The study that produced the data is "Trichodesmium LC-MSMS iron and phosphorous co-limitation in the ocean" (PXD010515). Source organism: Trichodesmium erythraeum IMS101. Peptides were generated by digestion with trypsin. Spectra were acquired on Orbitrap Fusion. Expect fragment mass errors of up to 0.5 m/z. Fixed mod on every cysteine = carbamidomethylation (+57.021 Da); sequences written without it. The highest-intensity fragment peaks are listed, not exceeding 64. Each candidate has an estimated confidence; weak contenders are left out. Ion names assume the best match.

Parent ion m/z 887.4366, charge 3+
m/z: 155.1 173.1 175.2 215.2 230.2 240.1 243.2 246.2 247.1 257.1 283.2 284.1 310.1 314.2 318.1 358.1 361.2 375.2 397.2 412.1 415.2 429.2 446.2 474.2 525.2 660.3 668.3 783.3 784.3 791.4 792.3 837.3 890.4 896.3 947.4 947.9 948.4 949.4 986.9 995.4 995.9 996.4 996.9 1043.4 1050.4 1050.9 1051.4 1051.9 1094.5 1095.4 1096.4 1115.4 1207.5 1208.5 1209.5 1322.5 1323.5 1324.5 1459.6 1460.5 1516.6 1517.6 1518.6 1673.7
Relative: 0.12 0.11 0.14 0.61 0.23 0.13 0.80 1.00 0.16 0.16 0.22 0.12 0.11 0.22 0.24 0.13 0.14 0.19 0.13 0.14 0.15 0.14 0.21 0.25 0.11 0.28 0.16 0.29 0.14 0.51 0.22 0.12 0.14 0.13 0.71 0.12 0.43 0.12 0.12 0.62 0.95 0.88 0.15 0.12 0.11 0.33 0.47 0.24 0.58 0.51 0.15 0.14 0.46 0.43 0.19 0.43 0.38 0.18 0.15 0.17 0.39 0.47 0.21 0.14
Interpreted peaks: 175.2 y(1), 215.2 a(2), 243.2 b(2), 246.2 y(2), 314.2 b(3), 361.2 y(3), 397.2 b(4)-H2O, 415.2 b(4), 474.2 y(4), 525.2 b(5)-H2O, 660.3 y(5), 791.4 y(6), 792.3 y(6) isotope, 837.3 y(15) 2+, 890.4 y(7), 947.4 y(8), 986.9 y(18)-NH3 2+ or y(18)-H2O 2+, 995.9 y(18) 2+, 1050.4 y(19)-H2O 2+, 1094.5 y(9), 1095.4 y(9) isotope, 1207.5 y(10), 1208.5 y(10) isotope, 1322.5 y(11), 1323.5 y(11) isotope, 1459.6 y(12), 1460.5 y(12) isotope, 1516.6 y(13)
Top hit: LEATQQPGYGVGHDLFGVMWLDAR (confident, 99%)
Mods: none | Formula: C120H178N32O35S | Error: +1.0 ppm | Matched intensity: 56% | Bonds covered: 18 of 23 | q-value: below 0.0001 | Protein match: Methyltransferase type 12 (Tery_1776, Q114N9) | Measured neutral mass: 2659.288 Da | Stretches of unproven order: L1-E2, P7-Y9, G10-V11